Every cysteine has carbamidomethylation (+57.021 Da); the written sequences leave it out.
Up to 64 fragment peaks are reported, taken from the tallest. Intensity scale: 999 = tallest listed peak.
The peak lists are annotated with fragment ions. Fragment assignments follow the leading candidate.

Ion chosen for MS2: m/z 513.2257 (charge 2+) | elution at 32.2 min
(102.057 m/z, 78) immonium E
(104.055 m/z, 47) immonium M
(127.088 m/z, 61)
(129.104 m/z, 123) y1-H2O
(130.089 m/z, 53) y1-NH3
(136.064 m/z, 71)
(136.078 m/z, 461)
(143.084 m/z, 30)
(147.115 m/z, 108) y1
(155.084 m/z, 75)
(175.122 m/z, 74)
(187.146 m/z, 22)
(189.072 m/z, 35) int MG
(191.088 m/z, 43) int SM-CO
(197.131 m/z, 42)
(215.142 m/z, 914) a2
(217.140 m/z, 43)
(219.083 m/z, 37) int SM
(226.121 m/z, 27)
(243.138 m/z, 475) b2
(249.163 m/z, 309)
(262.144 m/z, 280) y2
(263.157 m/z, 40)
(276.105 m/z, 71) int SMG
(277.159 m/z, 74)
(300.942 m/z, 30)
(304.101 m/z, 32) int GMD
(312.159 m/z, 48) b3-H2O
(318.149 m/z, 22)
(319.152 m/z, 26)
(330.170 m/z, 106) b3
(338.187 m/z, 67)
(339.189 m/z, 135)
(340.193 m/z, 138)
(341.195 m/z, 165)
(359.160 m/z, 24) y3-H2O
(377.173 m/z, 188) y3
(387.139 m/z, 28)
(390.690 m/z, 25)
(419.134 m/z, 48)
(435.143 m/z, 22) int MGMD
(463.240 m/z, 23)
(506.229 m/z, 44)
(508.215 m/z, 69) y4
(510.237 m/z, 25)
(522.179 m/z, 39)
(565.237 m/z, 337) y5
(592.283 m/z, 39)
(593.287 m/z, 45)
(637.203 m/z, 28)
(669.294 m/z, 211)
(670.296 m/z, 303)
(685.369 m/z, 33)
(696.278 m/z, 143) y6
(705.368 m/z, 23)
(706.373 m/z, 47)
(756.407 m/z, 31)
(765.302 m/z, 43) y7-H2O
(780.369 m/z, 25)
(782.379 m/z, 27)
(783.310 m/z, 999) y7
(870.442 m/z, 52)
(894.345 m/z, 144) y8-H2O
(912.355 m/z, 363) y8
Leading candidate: IESMGMDDK
Estimated probability: 99%
Could also be: none found
Elemental formula: C40H68N10O17S2
Theoretical neutral mass: 1024.4205 Da
Bonds covered: 8 of 8
Protein match: Transcription termination/antitermination protein NusG (nusG, A0A1D2L4X2)
Taxon: Brochothrix thermosphacta
Measured neutral mass: 1024.437 Da
Order not shown by the fragments: none

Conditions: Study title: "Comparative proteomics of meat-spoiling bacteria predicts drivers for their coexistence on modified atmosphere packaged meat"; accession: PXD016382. Sample details: material: bacterial cells; medium: meat simulation medium; time: exponential growth phase. Proteolysis: trypsin. The measurements used Q Exactive HF-X as the mass spectrometer and HCD for fragmentation.